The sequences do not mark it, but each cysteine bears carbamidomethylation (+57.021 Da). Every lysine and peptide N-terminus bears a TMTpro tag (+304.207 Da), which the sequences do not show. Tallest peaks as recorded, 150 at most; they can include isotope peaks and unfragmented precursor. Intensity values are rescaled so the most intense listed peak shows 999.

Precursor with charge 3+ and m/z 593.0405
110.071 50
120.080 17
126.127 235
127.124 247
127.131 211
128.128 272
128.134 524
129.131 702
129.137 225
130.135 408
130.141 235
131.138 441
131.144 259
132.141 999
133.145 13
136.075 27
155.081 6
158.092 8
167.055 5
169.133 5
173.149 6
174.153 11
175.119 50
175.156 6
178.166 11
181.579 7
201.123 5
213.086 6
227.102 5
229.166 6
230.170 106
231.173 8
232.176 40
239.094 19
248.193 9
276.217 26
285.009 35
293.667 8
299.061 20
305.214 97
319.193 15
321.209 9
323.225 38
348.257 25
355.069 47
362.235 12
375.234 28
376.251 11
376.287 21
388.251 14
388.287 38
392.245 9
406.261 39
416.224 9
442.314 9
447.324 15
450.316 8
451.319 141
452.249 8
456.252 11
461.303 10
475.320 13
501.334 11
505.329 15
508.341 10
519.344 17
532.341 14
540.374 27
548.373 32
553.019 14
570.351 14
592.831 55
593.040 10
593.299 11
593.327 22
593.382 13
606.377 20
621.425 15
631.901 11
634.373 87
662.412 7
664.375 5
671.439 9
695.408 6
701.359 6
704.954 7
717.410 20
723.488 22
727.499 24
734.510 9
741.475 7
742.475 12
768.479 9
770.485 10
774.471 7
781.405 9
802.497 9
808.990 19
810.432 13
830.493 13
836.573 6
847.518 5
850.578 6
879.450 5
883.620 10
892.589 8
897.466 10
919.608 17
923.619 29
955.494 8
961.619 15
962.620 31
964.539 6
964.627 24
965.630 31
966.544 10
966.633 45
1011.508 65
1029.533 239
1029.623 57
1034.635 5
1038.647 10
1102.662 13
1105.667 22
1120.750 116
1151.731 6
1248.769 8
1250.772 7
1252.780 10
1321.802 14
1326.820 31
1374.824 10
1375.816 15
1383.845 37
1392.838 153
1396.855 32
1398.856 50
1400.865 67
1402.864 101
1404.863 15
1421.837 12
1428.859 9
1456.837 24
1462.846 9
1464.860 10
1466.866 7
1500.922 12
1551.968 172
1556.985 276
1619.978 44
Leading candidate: TLDM[+15.9949]IKK
Chance of being right: 0.90
Monoisotopic mass: 1776.1001 Da; Precursor mass error: -0.2 ppm; Explained intensity: 62%; Cleavages seen: 6 of 6; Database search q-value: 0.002; Precursor neutral mass: 1776.100 Da
Identified fragments:
  126.127 tag reporter
  127.124 tag reporter
  127.131 tag reporter
  128.128 tag reporter
  128.134 tag reporter
  129.131 tag reporter
  129.137 tag reporter
  130.135 tag reporter
  130.141 tag reporter
  131.138 tag reporter
  131.144 tag reporter
  132.141 tag reporter
  133.145 tag reporter
  305.214 intact tag
  406.261 b1
  442.314 y2^2+
  451.319 y1
  501.334 b2-H2O
  519.344 b2
  593.040 p^3+
  606.377 a3
  634.373 b3
  717.410 b4-CH4SO
  781.405 b4
  830.493 b5-CH4SO
  883.620 y2

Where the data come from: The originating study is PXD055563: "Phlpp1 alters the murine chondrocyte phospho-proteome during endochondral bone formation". The sample was taken from Mus musculus. Sample conditions: material: chondrocytes; extract: total protein (unenriched); fraction: 03. The proteins were cleaved with trypsin. MS/MS acquired on Orbitrap Fusion Lumos.